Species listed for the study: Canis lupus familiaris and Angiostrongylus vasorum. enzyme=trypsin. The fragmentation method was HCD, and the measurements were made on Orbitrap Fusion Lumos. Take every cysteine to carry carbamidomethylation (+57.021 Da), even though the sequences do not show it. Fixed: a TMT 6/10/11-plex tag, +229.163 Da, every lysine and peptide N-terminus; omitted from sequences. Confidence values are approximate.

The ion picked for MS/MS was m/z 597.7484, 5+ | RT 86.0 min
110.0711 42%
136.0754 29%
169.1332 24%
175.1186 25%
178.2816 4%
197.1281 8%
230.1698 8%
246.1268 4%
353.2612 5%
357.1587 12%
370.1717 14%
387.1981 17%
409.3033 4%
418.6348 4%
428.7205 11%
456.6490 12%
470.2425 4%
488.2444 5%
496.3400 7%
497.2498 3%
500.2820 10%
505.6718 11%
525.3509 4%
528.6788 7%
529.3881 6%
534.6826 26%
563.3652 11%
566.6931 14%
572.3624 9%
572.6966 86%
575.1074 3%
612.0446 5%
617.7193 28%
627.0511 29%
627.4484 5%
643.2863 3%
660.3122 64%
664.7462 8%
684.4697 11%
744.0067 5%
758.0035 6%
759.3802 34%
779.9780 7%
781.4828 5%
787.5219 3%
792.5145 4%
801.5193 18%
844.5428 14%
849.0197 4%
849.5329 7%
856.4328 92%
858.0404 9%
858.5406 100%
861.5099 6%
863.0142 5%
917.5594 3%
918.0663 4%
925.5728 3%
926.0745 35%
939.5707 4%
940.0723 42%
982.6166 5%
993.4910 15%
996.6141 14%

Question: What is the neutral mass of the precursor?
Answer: In daltons, 2983.706, from (m/z − 1.00728) × 5.

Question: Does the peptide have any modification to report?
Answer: Modifications to report: none.

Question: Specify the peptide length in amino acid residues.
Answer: Peptide length = 19 residues.

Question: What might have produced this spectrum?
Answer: LKKPVNFSNYIHPVCLPDR, 99%

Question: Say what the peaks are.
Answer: 858.5406 b9^2 | 856.4328 y7 | 572.6966 b9^3 | 660.3122 y5 | 110.0711 imm. H | 940.0723 b10^2 | 759.3802 y6 | 136.0754 imm. Y | 627.0511 b10^3 | 534.6826 b8^3 | 175.1186 y1 | 169.1332 int(PV-CO) | 801.5193 b8^2 | 387.1981 y3 | 993.4910 y8 | 370.1717 y3-NH3 | 996.6141 b11^2 | 357.1587 int(PVC) | 456.6490 b6^3 | 428.7205 y7^2 | 505.6718 b7^3 | 684.4697 b6^2 | 500.2820 y4 | 197.1281 int(PV) | 664.7462 b11^3 | 230.1698 intact tag | 849.5329 b9-H2O^2 | 529.3881 b3^2 | 758.0035 b7^2 | 627.4484 b5^2 | 488.2444 y8-H2O^2 | 353.2612 b3^3 | 418.6348 b5^3 | 470.2425 int(PVCL) | 792.5145 b8-H2O^2 | 643.2863 y5-NH3 | 497.2498 y8^2